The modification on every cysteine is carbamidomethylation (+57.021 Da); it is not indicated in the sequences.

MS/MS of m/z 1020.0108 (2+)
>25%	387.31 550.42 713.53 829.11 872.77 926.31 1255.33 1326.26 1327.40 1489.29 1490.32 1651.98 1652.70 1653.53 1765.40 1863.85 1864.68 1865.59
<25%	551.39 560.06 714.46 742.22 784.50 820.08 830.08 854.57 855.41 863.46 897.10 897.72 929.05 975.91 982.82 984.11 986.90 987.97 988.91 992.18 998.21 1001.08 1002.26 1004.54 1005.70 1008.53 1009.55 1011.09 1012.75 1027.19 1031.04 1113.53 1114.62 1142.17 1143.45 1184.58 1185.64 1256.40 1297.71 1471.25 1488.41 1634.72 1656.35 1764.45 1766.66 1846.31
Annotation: 387.31 is y3 +LVR | 550.42 is y4 +Y | 713.53 is y5 +Y | 784.50 is y6 +A | 1012.75 is y8 +DL | 1113.53 is y9 +T | 1184.58 is y10 +A | 1297.71 is y11 +L | 829.11 is y14(2+) +PDM[Oxidation] | 872.77 is y15(2+) +S | 929.05 is y16(2+) +L | 742.22 is b7 | 855.41 is b8 +L | 926.31 is b9 +A | 1027.19 is b10 +T | 1255.33 is b12 +DL | 1652.70 is b15 +AYY | 1864.68 is b17 +LV | 820.08 is y14-H2O(2+) | 863.46 is y15-H2O(2+) | 1009.55 is b10-H2O | 1634.72 is b15-H2O | 1011.09 is precursor-H2O(2+) | 551.39 is y4 isotope | 714.46 is y5 isotope | 1114.62 is y9 isotope | 1185.64 is y10 isotope | 1256.40 is b12 isotope | 1653.53 is b15 isotope | 1865.59 is b17 isotope
Best candidate: [Gln->pyro-Glu]-QALSPDM[Oxidation]LATDLAYYLVR (prob. 99%)
Mods: cyclisation to pyroglutamate on the N-terminus and oxidation on M7
Formula: C92H143N21O29S
Mass error: -0.5 ppm
Intensity explained: 60%
Cleavages seen: 12 of 17
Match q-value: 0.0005
Protein's organism: Mus musculus
Observed mass: 2038.007 Da
Order not fixed by the main ion series: Q1-A2, P5-M7, D11-L12, L16-V17

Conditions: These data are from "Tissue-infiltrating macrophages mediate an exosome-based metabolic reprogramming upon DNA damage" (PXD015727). The origin of the sample is Mus musculus. The sample: run type: fraction series; material: bone marrow-derived macrophage conditioned medium; medium: serum-free medium; time: 24 hours culture; extract: SDS-PAGE gel slices, in-gel trypsin digest. Digestion was done with trypsin. The data come from LTQ Orbitrap. MS2 resolution: low (0.5 m/z tolerance).